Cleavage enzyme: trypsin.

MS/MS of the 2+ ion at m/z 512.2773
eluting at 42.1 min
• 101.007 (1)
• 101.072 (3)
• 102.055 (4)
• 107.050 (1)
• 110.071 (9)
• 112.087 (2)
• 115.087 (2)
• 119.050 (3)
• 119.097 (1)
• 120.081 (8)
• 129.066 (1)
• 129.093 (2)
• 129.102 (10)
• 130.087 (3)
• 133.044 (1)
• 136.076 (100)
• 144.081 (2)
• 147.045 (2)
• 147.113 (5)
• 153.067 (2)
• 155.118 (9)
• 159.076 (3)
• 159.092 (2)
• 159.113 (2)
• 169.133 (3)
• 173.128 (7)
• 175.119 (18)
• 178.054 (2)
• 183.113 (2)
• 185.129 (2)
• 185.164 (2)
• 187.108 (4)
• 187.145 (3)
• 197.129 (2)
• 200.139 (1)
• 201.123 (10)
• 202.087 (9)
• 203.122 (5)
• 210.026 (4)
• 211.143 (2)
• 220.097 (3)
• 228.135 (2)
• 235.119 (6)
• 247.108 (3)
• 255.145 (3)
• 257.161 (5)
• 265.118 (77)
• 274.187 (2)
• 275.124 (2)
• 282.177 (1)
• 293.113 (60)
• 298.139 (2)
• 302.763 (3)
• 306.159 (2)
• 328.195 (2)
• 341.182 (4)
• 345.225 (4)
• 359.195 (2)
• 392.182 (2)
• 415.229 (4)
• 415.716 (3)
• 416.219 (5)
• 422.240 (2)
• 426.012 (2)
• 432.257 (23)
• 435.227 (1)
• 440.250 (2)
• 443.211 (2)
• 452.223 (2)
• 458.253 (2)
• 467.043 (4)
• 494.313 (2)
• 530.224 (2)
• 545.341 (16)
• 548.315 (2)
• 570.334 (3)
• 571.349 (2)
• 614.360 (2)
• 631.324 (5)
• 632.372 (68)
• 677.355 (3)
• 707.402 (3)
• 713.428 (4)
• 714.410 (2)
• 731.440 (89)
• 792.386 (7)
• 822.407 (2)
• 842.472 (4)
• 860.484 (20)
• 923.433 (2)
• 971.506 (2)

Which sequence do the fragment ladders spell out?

The precursor has m/z 512.2773 and charge 2+, which gives a neutral mass of 1022.540 Da.

y series, read from the C-terminus, beginning at water plus a proton (19.018):
y1 175.119: +156.101 = R
y2 274.187: +99.068 = V
y3 345.225: +71.038 = A
y4 432.257: +87.032 = S
y5 545.341: +113.084 = L/I
y6 632.372: +87.031 = S
y7 731.440: +99.068 = V
y8 860.484: +129.044 = E
Taking the last y ion from MH+ leaves 163.06 = Y

b series, N-terminal residue first, counted from a proton (1.007):
b2 293.113: +292.106 = tentatively E + Y, order unknown
b3 392.182: +99.069 = V

Answer: the peptide is YEVSISAVR, with calculated mass 1022.540 Da. The masses do not tell L from I, so that choice is not read from the ladders.

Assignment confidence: 99%
Fragment assignments:
- 102.055: immonium E
- 112.087: immonium R-NH3
- 136.076: immonium Y
- 159.076: internal SA
- 159.113: internal VS-CO
- 173.128: internal SI-CO
- 175.119: y1
- 183.113: internal SI-H2O
- 187.108: internal VS
- 201.123: internal SI
- 257.161: y2-NH3
- 265.118: a2
- 274.187: y2
- 293.113: b2
- 328.195: y3-NH3
- 345.225: y3
- 359.195: internal SISA
- 392.182: b3
- 415.229: y4-NH3
- 432.257: y4
- 545.341: y5
- 614.360: y6-H2O
- 632.372: y6
- 713.428: y7-H2O
- 714.410: y7-NH3
- 731.440: y7
- 842.472: y8-H2O
- 860.484: y8